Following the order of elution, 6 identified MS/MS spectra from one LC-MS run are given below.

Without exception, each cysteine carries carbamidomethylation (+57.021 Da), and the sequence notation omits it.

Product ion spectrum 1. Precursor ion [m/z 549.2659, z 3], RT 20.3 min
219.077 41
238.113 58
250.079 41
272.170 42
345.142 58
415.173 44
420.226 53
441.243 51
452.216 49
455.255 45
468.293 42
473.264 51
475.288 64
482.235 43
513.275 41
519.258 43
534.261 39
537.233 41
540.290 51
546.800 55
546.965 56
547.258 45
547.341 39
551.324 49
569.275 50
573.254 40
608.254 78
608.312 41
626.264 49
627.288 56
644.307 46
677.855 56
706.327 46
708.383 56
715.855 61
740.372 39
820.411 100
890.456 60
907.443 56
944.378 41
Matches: {"SHHTYLSSEELSQK": "strong"}
Peak identities:
y4	475.29
b5-H2O	608.25
b5	626.26
y7	820.41
y8	907.44

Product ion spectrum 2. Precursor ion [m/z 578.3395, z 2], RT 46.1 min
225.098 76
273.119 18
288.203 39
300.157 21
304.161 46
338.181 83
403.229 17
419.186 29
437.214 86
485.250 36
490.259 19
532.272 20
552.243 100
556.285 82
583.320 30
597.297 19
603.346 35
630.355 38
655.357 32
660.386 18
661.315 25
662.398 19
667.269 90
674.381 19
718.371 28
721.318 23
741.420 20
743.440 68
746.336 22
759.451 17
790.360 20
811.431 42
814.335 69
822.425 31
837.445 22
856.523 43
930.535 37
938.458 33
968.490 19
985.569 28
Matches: {"AVEILVQDLR": "very strong"}
Peak identities:
y2	288.20
b3	300.16
y3	403.23
y5	630.36
y6	743.44
y7	856.52
y8	985.57
Probably co-isolated: IAMYAIDSLR [z=2] - y4 490.26, y5 603.35, y6 674.38, y7 837.45, y8 968.49

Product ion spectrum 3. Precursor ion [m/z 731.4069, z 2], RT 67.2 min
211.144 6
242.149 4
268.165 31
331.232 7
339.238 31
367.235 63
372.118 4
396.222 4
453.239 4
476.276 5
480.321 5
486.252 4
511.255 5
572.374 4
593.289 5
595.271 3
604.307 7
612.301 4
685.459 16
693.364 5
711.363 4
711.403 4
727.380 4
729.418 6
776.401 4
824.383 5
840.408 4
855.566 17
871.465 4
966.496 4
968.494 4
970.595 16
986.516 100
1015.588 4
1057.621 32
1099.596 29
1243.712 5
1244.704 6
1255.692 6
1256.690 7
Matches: {"FAWSDGILLQALK": "very strong"}
Peak identities:
y3	331.23
y5	572.37
y6	685.46
y8	855.57
y9	970.60
y10	1057.62
y11	1243.71
y11 isotope	1244.70

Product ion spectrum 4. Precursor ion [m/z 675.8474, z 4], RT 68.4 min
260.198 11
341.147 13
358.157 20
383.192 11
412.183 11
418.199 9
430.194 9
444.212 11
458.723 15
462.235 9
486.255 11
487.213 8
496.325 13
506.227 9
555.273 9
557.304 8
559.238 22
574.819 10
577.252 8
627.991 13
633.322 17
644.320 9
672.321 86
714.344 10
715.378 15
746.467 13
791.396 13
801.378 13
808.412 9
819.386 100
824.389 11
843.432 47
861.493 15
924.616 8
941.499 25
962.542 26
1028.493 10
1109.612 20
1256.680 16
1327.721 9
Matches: {"DAKEDLFPVADATAFFTDLHHVLK": "very strong"}
Peak identities:
y2	260.20
PVAD internal	383.19
b4	444.21
b8^2+	458.72
KEDL internal	486.26
y4	496.33
b5	559.24
y17^3+	627.99
b6	672.32
b14-NH3^2+	714.34
y6	746.47
a7	791.40
b7-H2O	801.38
b7	819.39
y15^2+	843.43
y7	861.49
y17^2+	941.50
y8	962.54
y9	1109.61
y10	1256.68
y11	1327.72

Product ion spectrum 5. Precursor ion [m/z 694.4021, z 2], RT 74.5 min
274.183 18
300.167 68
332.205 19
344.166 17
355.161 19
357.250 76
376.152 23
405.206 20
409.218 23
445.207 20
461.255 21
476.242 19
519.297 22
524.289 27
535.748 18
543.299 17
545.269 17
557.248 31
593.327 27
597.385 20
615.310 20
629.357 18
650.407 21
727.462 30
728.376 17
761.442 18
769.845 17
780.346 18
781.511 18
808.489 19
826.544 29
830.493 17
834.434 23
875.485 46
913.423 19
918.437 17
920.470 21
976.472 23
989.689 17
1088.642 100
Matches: {"LWFDVASLVPLK": "strong"}
Peak identities:
b2	300.17
y3	357.25
y11-NH3^2+	629.36
y7	727.46
y8	826.54
y10	1088.64

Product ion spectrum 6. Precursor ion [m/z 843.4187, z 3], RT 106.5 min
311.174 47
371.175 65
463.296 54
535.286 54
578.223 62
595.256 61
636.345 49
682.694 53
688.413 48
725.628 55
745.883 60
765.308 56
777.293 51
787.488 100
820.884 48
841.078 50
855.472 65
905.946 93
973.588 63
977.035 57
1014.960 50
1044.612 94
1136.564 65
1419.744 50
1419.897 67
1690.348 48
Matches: {"NEEEFQGFLNEFASVVWTLLR": "strong"}
Peak identities:
y5	688.41
b6	777.29
y6	787.49
y8	973.59
y9	1044.61

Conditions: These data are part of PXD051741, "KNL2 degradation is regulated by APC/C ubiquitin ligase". Taxon: Arabidopsis thaliana. Sample conditions: extract: IgG bead affinity purification, in-gel tryptic digest. Proteins were proteolysed with trypsin. Mass spectrometer used: maXis.